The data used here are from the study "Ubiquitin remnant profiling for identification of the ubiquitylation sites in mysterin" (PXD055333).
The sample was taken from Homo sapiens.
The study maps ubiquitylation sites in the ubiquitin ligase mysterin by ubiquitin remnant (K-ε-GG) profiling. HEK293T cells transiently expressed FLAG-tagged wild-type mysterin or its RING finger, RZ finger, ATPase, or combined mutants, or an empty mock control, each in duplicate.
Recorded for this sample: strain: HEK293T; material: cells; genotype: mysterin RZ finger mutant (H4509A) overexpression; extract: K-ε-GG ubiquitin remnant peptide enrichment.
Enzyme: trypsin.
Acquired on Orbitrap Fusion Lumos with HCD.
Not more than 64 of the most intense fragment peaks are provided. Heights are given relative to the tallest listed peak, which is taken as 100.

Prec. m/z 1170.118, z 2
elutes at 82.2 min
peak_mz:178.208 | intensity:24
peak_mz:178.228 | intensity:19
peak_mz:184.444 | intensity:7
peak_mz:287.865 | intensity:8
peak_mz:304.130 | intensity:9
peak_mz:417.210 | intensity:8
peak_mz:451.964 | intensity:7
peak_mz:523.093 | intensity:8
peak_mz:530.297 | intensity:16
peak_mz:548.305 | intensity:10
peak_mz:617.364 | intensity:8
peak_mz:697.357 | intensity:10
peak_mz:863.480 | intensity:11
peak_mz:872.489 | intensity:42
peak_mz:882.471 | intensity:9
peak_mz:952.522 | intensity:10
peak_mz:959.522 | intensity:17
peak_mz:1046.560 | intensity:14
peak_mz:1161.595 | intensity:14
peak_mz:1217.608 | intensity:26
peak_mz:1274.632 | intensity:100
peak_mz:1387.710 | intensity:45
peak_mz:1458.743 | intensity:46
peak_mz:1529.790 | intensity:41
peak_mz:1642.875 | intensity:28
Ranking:
* YVASYLLAALGGNSSPSAK(gg)DIK (high, 90%)
Molecular formula: C104H167N27O34
Calculated monoisotopic mass: 2338.2169 Da
Explained intensity: 77%
Species: Homo sapiens
What each peak is: 617.36 = y4 | 872.49 = y7 | 959.52 = y8 | 1046.56 = y9 | 1217.61 = y11 | 1274.63 = y12 | 1387.71 = y13 | 1458.74 = y14 | 1529.79 = y15 | 1642.88 = y16 | 697.36 = b6 | 952.52 = b9 | 863.48 = b8-H2O | 1161.60 = parent-NH3^2